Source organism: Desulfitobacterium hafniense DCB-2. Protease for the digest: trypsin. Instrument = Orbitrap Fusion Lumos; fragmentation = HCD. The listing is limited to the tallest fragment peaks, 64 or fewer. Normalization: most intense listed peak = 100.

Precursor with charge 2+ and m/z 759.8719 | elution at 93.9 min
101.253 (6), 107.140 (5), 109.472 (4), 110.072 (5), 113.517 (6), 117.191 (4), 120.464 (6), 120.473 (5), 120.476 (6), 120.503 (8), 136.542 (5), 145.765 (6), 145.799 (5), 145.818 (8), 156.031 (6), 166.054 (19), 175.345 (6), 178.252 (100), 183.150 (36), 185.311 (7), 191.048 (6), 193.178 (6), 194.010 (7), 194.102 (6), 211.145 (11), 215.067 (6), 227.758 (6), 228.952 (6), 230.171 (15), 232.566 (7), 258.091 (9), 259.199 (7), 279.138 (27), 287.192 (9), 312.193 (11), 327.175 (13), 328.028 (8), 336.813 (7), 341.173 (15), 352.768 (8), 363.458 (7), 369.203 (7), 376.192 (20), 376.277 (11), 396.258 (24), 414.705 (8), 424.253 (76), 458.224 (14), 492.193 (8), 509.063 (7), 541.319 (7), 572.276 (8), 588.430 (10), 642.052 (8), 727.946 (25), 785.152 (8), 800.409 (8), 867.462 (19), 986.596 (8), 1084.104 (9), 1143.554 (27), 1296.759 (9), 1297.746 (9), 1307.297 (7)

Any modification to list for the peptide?
Yes, the peptide is modified: a TMT 6/10/11-plex tag on the N-terminus, carbamidomethylation on C4 and oxidation on M11.

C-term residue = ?
M (methionine).

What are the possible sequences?
  (+229.16)-GHPC(+57.02)FSLDPLM(+15.99) (prob. 0.99)

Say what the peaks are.
imm. H (110.072), y1 (166.054), tag ion (230.171), a1 (259.199), y2 (279.138), b1 (287.192), y3-CH4SO (312.193), y3 (376.192), a2 (396.258), b5^2+ (414.705), b2 (424.253), b6^2+ (458.224), internal-PC(+57.02)FS (492.193), b8^2+ (572.276), b8 (1143.554)

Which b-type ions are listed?
b1, b2, b5, b6 and b8.

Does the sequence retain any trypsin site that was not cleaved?
It has none.